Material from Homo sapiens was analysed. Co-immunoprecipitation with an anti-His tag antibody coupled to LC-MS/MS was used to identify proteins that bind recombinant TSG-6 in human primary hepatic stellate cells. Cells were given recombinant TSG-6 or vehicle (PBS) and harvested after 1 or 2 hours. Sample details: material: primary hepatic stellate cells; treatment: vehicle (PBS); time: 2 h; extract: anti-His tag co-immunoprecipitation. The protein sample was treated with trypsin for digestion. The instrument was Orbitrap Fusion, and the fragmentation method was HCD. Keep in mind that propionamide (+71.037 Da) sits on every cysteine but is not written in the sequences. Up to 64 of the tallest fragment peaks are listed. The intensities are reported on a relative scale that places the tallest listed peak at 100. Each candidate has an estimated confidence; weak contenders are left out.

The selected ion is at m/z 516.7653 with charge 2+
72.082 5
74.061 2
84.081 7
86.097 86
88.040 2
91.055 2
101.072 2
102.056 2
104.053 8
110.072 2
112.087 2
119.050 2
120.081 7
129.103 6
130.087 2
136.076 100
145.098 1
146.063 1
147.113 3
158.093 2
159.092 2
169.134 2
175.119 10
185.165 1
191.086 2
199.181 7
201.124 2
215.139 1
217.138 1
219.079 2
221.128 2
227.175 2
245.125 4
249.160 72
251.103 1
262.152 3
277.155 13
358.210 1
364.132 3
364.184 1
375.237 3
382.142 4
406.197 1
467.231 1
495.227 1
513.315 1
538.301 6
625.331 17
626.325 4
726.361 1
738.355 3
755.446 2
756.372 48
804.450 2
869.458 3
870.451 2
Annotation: {"y1 +R": 175.119, "y2 +S": 262.152, "y3 +I": 375.237, "y4 +Y": 538.301, "y5 +S": 625.331, "y6 +M": 756.372, "y7 +I": 869.458, "b2 +YI": 277.155, "b4 +MS": 495.227, "y1-NH3": 158.093, "y2-NH3": 245.125, "y3-NH3": 358.210, "y6-H2O": 738.355, "a2": 249.160, "a4": 467.231, "internal MS-CO": 191.086, "internal IS": 201.124, "internal MS": 219.079, "internal SY": 251.103, "internal MSY-H2O": 364.132, "internal MSY": 382.142, "L/I immonium": 86.097, "M immonium": 104.053, "R-NH3 immonium": 112.087, "Y immonium": 136.076}
Peptide candidates:
1) YIMSYISR - very strong, 99%
Chemical formula: C47H73N11O13S
Calculated mass: 1031.5110 Da
Cleavages seen: 7 of 7
Protein's organism: Homo sapiens
Observed mass: 1031.516 Da